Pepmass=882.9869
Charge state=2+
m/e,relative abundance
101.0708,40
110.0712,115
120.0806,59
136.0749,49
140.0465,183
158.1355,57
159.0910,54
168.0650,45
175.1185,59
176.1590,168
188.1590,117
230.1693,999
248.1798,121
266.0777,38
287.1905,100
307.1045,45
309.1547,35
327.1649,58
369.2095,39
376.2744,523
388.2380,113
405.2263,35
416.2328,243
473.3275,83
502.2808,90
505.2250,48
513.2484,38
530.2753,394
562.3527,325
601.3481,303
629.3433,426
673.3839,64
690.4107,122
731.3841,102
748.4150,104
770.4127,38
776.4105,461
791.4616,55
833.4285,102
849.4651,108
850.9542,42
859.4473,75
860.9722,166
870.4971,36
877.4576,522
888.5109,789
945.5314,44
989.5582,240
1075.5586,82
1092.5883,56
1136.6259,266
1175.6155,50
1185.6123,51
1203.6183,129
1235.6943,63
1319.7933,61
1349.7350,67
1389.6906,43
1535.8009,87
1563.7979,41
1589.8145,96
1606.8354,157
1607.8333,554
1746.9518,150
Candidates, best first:
1. [TMT6plex]-GENVFTPTQWK[TMT6plex] - confident, 99%
Theoretical neutral mass: 1763.9612 Da; Error: -1.1 ppm; Share of listed intensity explained: 72%; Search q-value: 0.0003; Stretches of unproven order: none
Ion assignments: 376.2744 (y1) | 562.3527 (y2) | 690.4107 (y3) | 791.4616 (y4) | 888.5109 (y5) | 989.5582 (y6) | 1136.6259 (y7) | 1235.6943 (y8) | 1349.7350 (y9) | 287.1905 (b1) | 416.2328 (b2) | 530.2753 (b3) | 629.3433 (b4) | 776.4105 (b5) | 877.4576 (b6) | 1075.5586 (b8) | 1203.6183 (b9) | 1389.6906 (b10) | 673.3839 (y3-NH3) | 870.4971 (y5-H2O) | 731.3841 (y10-NH3^2) | 513.2484 (b3-NH3) | 859.4473 (b6-H2O) | 1185.6123 (b9-H2O) | 388.2380 (a2) | 502.2808 (a3) | 601.3481 (a4) | 748.4150 (a5) | 849.4651 (a6) | 1175.6155 (a9) | 309.1547 (internal PTQ-H2O) | 327.1649 (internal PTQ) | 101.0708 (immonium Q) | 120.0806 (immonium F) | 159.0910 (immonium W) | 230.1693 (whole tag)

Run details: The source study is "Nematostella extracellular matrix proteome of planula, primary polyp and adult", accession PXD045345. Sample organism: Nematostella vectensis. The digestion used trypsin. Which instrument? Q Exactive.